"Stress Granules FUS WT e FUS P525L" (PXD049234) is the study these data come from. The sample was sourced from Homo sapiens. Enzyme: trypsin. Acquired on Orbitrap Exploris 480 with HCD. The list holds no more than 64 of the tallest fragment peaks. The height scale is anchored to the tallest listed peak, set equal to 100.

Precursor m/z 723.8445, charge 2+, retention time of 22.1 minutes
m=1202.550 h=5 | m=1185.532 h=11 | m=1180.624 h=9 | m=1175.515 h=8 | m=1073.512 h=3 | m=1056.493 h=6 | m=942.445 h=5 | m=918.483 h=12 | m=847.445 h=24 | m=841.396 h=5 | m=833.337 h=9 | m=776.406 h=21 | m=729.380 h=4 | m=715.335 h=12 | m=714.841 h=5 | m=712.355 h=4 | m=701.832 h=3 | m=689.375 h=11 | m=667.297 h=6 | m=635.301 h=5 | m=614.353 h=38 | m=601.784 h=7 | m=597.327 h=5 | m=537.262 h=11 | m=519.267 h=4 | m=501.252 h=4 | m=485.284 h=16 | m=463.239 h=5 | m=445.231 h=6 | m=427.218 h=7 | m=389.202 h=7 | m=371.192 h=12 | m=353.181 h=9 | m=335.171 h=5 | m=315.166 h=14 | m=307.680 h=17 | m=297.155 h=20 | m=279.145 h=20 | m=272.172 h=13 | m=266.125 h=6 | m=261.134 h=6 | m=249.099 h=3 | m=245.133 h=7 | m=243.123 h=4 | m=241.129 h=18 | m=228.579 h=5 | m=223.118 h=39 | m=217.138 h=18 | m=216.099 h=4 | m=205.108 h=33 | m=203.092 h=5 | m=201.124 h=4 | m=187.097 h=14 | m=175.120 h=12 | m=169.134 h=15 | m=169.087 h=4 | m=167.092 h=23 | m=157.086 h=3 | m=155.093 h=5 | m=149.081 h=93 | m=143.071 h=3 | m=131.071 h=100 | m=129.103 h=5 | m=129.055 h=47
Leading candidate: LMENTEDWRPR
Reliability: 99%
Not ruled out: -
Formula: C61H95N19O20S | Calculated monoisotopic mass: 1445.6721 Da | Error: +1.6 ppm | Intensity explained: 23% | Bond coverage: 7 of 10 | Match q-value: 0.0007 | Protein match: PDZ and LIM domain protein 7 (PDLIM7, Q9NR12) | Order not shown by the fragments: N4-E6, W8-R9
Annotation:
175.12 y1
217.14 a2
245.13 b2
272.17 y2
537.26 y8(2+)
597.33 y4-NH3
601.78 y9(2+)
614.35 y4
667.30 y10(2+)
712.36 y5-NH3
714.84 precursor-H2O(2+)
715.34 precursor-NH3(2+)
729.38 y5
833.34 b7
841.40 y6-NH3
942.45 y7-NH3
1056.49 y8-NH3
1073.51 y8
1175.52 b9
1185.53 y9-NH3
1202.55 y9